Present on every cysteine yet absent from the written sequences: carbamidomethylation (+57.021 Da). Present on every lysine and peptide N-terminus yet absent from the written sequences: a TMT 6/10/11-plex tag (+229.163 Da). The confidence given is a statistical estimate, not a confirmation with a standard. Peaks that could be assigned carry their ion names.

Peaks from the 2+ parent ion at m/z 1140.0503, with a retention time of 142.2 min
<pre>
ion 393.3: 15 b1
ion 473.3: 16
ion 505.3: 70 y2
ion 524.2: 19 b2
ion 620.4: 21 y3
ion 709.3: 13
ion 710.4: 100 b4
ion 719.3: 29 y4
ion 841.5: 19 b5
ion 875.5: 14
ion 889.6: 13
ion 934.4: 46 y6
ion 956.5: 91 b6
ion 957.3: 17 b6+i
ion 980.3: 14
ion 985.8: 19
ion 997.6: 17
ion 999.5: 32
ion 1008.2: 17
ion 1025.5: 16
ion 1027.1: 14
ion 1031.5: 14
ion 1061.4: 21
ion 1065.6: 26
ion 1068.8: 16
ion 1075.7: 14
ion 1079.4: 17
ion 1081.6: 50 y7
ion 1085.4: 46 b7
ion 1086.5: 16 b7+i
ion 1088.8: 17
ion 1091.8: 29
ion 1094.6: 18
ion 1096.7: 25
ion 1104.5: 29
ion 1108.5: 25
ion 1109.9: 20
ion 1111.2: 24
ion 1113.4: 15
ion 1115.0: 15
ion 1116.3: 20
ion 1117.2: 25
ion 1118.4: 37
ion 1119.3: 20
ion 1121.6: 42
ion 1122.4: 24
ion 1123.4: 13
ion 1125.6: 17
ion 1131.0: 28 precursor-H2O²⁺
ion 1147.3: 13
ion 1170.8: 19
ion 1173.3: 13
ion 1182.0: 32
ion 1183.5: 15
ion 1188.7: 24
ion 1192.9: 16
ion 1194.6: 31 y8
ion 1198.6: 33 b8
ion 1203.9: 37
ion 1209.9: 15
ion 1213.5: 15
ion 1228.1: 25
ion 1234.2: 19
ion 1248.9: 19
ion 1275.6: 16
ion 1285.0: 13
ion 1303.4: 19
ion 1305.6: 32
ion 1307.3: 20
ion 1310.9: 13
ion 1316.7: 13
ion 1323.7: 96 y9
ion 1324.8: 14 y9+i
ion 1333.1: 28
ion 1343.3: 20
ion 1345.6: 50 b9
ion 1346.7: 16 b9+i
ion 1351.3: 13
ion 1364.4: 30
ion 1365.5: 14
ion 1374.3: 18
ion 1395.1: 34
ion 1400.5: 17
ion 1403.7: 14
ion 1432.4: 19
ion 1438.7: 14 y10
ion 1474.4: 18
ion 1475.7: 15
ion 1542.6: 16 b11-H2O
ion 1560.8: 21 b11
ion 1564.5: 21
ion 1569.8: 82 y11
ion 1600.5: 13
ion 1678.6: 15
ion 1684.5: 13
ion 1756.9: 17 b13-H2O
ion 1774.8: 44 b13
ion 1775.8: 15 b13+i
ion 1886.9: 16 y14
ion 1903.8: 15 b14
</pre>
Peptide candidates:
  YMADMDELFSQVDEK - 0.99
Mods: only the fixed ones; Calculated monoisotopic mass: 2278.0903 Da; Share of listed intensity explained: 43%; Source protein: E3 ubiquitin-protein ligase CHIP (STUB1, Q9UNE7); Protein positions: 207-221; Protein's organism: Homo sapiens; Observed mass: 2278.086 Da; Order not shown by the fragments: A3-D4, S10-Q11

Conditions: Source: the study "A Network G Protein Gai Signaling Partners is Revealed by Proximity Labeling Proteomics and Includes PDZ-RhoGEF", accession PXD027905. Species sampled: Homo sapiens. Cleavage enzyme: trypsin. Measured on Orbitrap Fusion (CID). Fragment tolerance: 0.5 m/z.